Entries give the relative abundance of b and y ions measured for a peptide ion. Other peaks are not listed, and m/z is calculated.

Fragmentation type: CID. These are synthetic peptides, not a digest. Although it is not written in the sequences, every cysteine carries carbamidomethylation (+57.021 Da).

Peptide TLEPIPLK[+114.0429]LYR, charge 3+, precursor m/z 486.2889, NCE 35
175.119 1 y1
215.139 20 b2
338.182 8 y2
344.182 9 b3
347.206 4 y4(2+)
441.234 1 b4
451.266 10 y3
452.274 70 y6(2+)
503.800 3 b8(2+)
508.816 2 y7(2+)
554.318 11 b5
557.343 69 y8(2+)
560.342 1 b9(2+)
621.864 100 y9(2+)
651.371 2 b6
678.406 2 y10(2+)
693.404 5 y4
764.455 2 b7
903.541 7 y6

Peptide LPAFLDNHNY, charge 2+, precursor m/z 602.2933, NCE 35
182.081 1 y1
211.144 7 b2
282.181 8 b3
296.124 8 y2
429.250 15 b4
433.183 5 y3
454.735 7 b8(2+)
497.225 9 y8(2+)
511.756 95 b9(2+)
542.334 11 b5
545.751 100 y9(2+)
547.226 22 y4
657.361 19 b6
662.253 27 y5
771.404 3 b7
775.337 35 y6
908.462 21 b8
922.405 25 y7
993.442 30 y8
1022.505 1 b9
1090.495 8 y9

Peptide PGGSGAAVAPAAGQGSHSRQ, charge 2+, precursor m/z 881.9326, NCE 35
299.135 3 b4
356.156 2 b5
390.210 2 y3
427.194 5 b6
498.231 7 b7
527.268 2 y4
548.268 1 y11(2+)
597.299 7 b8
614.300 3 y5
633.321 3 y13(2+)
668.336 21 b9
671.322 3 y6
687.331 1 b17(2+)
704.358 1 y15(2+)
732.869 3 y16(2+)
765.389 3 b10
776.385 4 y17(2+)
799.381 3 y7
804.896 6 y18(2+)
808.898 16 b19(2+)
833.406 15 y19(2+)
836.426 4 b11
856.402 13 y8
907.463 1 b12
927.439 8 y9
964.485 1 b13
1095.529 100 y11
1149.565 3 b15
1166.566 64 y12
1265.635 14 y13
1336.672 13 y14
1373.656 4 b17
1464.730 1 y16

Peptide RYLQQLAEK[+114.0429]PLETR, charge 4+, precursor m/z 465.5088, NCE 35
276.167 3 y2
281.161 14 b4(2+)
308.177 8 y5(2+)
320.172 3 b2
345.190 21 b5(2+)
353.193 2 y8(3+)
390.887 6 y9(3+)
401.732 31 b6(2+)
405.209 7 y3
415.563 5 b9(3+)
429.246 7 y6(2+)
433.256 15 b3
437.251 11 b7(2+)
447.914 5 b10(3+)
476.260 2 y11(3+)
485.609 2 b11(3+)
493.767 8 y7(2+)
501.772 3 b8(2+)
513.954 1 y12(3+)
518.293 2 y4
529.285 100 y8(2+)
561.314 11 b4
562.305 5 b13(3+)
568.309 3 y13(3+)
585.828 38 y9(2+)
615.346 8 y5
622.841 6 b9(2+)
649.857 11 y10(2+)
689.373 14 b5

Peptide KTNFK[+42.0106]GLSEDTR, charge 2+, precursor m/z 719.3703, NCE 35
276.167 56 y2
344.193 1 b3
391.194 3 y3
474.243 3 y8(2+)
491.261 2 b4
520.236 4 y4
547.777 3 y9(2+)
604.799 4 y10(2+)
607.268 11 y5
632.314 1 b11(2+)
655.323 5 y11(2+)
661.367 8 b5
777.374 29 y7
831.472 8 b7
918.504 3 b8
947.479 15 y8
1047.547 5 b9
1094.548 8 y9
1162.574 100 b10
1208.591 12 y10
1263.622 2 b11
1309.638 15 y11

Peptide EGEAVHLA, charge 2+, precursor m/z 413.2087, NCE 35
187.071 4 b2
203.139 3 y2
255.655 1 y5(2+)
316.114 2 b3
320.177 8 y6(2+)
340.198 100 y3
368.685 46 b7(2+)
439.266 52 y4
486.219 2 b5
510.303 47 y5
623.278 1 b6
639.346 3 y6

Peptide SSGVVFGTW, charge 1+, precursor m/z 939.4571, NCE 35
306.145 15 y2
331.161 5 b4
363.166 2 y3
430.230 13 b5
510.235 68 y4
577.298 53 b6
609.303 50 y5
634.320 37 b7
708.372 5 y6
735.367 100 b8
765.393 12 y7
852.425 3 y8

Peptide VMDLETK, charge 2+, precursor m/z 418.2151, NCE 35
231.116 19 b2
248.160 7 y2
346.143 4 b3
377.203 2 y3
490.287 5 y4
588.270 4 b5
605.314 100 y5
689.317 1 b6
736.355 18 y6

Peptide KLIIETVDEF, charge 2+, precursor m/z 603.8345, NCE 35
242.186 1 b2
295.129 5 y2
355.270 18 b3
410.156 16 y3
456.774 5 b8(2+)
468.354 44 b4
509.224 6 y4
521.295 23 b9(2+)
597.397 9 b5
610.272 4 y5
698.445 14 b6
739.314 28 y6
797.513 60 b7
852.399 20 y7
912.540 33 b8
965.483 3 y8
1041.583 100 b9

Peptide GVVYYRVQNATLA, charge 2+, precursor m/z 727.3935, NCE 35
256.166 4 b3
304.187 7 y3
375.224 6 y4
419.229 6 b4
436.751 2 y8(2+)
483.264 6 b8(2+)
489.267 17 y5
518.283 2 y9(2+)
540.285 6 b9(2+)
575.804 15 b10(2+)
582.292 15 b5
599.814 30 y10(2+)
617.325 100 y6
626.328 67 b11(2+)
649.349 9 y11(2+)
682.870 80 b12(2+)
698.883 22 y12(2+)
716.394 11 y7
738.393 13 b6
837.462 19 b7
872.495 11 y8
965.520 44 b8
1035.558 17 y9
1079.563 26 b9
1150.600 41 b10
1198.621 7 y10
1251.648 31 b11

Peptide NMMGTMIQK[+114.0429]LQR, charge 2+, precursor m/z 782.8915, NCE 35
246.091 9 b2
303.178 28 y2
377.131 25 b3
416.262 37 y3
434.153 4 b4
450.275 2 y6(2+)
515.795 6 y7(2+)
535.200 16 b5
566.319 6 y8(2+)
575.264 1 b9(2+)
594.830 16 y9(2+)
631.806 8 b10(2+)
658.399 64 y4
660.350 100 y10(2+)
666.241 18 b6
695.836 4 b11(2+)
725.870 95 y11(2+)
786.458 13 y5
899.542 82 y6
907.383 12 b8
1030.583 54 y7
1131.630 27 y8
1149.521 21 b9
1188.652 80 y9
1262.605 24 b10
1319.692 21 y10
1390.664 24 b11

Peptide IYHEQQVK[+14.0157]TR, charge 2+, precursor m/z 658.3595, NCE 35
276.167 4 y2
277.155 1 b2
387.235 2 y6(2+)
414.214 16 b3
418.277 9 y3
451.756 5 y7(2+)
517.346 8 y4
520.780 100 b8(2+)
543.256 8 b4
571.304 2 b9(2+)
601.817 34 y9(2+)
645.404 5 y5
671.315 4 b5
773.463 24 y6
799.373 5 b6
898.442 5 b7
902.505 23 y7
1039.564 11 y8
1040.552 11 b8
1141.600 2 b9

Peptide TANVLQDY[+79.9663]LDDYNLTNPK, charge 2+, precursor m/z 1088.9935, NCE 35
358.208 13 y3
386.203 6 b4
459.256 10 y4
499.287 14 b5
540.254 5 y9(2+)
572.340 13 y5
596.796 2 y10(2+)
627.346 8 b6
686.383 13 y6
718.311 4 y11(2+)
742.373 12 b7
775.824 7 y12(2+)
839.853 5 y13(2+)
849.446 6 y7
896.396 21 y14(2+)
945.930 9 y15(2+)
964.473 18 y8
985.403 16 b8
1002.951 29 y16(2+)
1038.470 20 y17(2+)
1079.500 100 y9
1192.584 8 y10
1213.514 7 b10
1328.541 5 b11
1435.614 58 y11
1491.604 13 b12
1550.641 69 y12
1605.647 4 b13
1678.700 11 y13
1718.731 12 b14
1791.784 21 y14
1819.779 14 b15
1890.852 7 y15
1933.822 40 b16

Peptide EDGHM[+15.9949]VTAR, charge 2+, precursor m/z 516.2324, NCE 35
347.204 33 y3
365.687 89 y6(2+)
394.198 100 y7(2+)
429.177 33 b8(2+)
439.157 33 b4
446.272 33 y4
451.711 33 y8(2+)
586.193 11 b5
593.308 44 y5
730.366 11 y6
787.388 44 y7